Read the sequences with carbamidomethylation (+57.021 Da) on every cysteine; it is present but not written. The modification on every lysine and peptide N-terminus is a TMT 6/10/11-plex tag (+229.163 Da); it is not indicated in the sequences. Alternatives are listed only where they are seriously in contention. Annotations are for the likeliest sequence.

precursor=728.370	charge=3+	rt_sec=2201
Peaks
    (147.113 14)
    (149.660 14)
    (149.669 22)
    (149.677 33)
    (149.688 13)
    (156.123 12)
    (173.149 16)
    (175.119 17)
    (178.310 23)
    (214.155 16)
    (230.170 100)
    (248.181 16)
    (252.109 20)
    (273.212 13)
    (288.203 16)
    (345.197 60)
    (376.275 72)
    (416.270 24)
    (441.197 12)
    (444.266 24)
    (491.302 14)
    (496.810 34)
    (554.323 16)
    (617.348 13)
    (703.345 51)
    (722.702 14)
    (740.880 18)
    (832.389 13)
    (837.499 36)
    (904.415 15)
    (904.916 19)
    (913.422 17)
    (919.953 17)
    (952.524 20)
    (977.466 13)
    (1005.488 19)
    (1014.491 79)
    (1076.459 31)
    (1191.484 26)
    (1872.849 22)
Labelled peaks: 376.28 (y1); 491.30 (y2); 496.81 (y5(2+)); 554.32 (y6(2+)); 740.88 (y9(2+)); 919.95 (y13(2+)); 345.20 (b1); 444.27 (b2); 703.35 (b5); 832.39 (b6); 1076.46 (b8); 1191.48 (b9); 904.42 (b13(2+)); 416.27 (a2); 617.35 (internal DSGK); 230.17 (tag ion); 904.92 (b13(2+) M+1)
Call: DVGSDEEDDSGKDK
Confidence: 0.99
PTMs: only the fixed ones | Monoisotopic mass: 2182.0846 Da | Bond coverage: 8 of 13 | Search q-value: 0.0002 | Source protein: Heat shock protein HSP 90-beta (Hsp90ab1, P11499) | Position in protein: 252-265 | Organism: Mus musculus | Cleavage: one end was not made by the enzyme | Order taken from the database: G3-D5, E7-D8, S10-K12

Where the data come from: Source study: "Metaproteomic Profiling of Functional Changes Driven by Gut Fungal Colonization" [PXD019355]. The sample originates from Mus musculus. Sample details: material: jejunal tissue. enzyme=trypsin. Acquisition: HCD on Orbitrap Fusion Lumos.